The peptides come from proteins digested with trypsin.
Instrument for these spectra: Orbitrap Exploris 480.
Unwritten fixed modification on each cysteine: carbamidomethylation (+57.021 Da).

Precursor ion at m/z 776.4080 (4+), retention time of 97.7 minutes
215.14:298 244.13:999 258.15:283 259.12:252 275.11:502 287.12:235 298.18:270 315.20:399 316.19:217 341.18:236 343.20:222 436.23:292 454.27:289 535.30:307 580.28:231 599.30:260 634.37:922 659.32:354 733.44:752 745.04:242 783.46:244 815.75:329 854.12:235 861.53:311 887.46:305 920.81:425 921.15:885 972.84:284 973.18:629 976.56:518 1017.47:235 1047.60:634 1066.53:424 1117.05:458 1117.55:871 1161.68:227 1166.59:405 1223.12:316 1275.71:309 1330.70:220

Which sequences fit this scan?
  SVGVTTIIVTHDQEEAFDLADKVVVFNR 99%

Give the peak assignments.
| m/z | ion |
|---|---|
| 215.14 | int TI |
| 244.13 | b3 |
| 258.15 | int GVT |
| 298.18 | int TTI-H2O |
| 315.20 | a4 |
| 316.19 | int TTI |
| 343.20 | b4 |
| 436.23 | y3 |
| 535.30 | y4 |
| 634.37 | y5 |
| 733.44 | y6 |
| 745.04 | y19 3+ |
| 815.75 | y21 3+ |
| 861.53 | y7 |
| 920.81 | y24 3+ |
| 921.15 | y24 3+ isotope |
| 972.84 | y26 3+ |
| 973.18 | y26 3+ isotope |
| 976.56 | y8 |
| 1047.60 | y9 |
| 1066.53 | y18 2+ |
| 1117.05 | y19 2+ |
| 1117.55 | y19 2+ isotope |
| 1166.59 | y20 2+ |
| 1223.12 | y21 2+ |
| 1275.71 | y11 |

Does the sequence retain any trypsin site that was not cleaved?
1, after K22.

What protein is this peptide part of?
Chloroplast ATP-binding protein (Sabc, Q6QJE1), residues 293 to 320; it is shared, with other genes numbering 1.

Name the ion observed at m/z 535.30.
The ion y4 accounts for m/z 535.30: the last 4 residues (VFNR), charge 1+.

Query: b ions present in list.
b3 and b4.